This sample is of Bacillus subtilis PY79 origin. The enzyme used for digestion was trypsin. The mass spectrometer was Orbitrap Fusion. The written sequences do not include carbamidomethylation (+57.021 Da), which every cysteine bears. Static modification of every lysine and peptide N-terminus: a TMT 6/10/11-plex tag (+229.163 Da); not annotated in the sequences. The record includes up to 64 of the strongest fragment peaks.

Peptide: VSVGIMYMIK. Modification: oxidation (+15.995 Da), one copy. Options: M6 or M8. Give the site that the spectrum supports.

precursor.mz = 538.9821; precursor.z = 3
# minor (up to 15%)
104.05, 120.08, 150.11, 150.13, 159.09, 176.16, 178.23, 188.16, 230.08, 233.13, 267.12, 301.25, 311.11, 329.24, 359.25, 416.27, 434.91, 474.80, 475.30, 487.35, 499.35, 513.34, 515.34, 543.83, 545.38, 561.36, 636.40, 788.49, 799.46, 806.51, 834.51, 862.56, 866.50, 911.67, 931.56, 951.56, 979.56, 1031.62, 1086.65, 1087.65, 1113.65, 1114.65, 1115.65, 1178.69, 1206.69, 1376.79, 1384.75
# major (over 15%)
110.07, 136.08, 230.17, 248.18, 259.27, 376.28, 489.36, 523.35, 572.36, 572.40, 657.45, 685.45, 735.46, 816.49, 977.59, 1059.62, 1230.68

Take y3 at 636.40, b6 at 816.49 and b7 at 979.56: this evidence fits M8 and not M6. With the modification at M8, the peptide reads VSVGIMYM[+15.9949]IK.

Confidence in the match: 99%
Identified fragments: b5 685.45, b4 572.36, y1 376.28, b6 816.49, y2 489.36, imm(Y) 136.08, intact tag 230.17, y4-CH4SO 735.46, a5 657.45, y3-CH4SO 572.40, y3 636.40, b2 416.27, b3 515.34, imm(M) 104.05, b1 329.24, b7 979.56, y4 799.46, a6 788.49, y5-CH4SO 866.50, a3 487.35, a1 301.25, a7 951.56, YM[+15.9949] internal 311.11, y1-NH3 359.25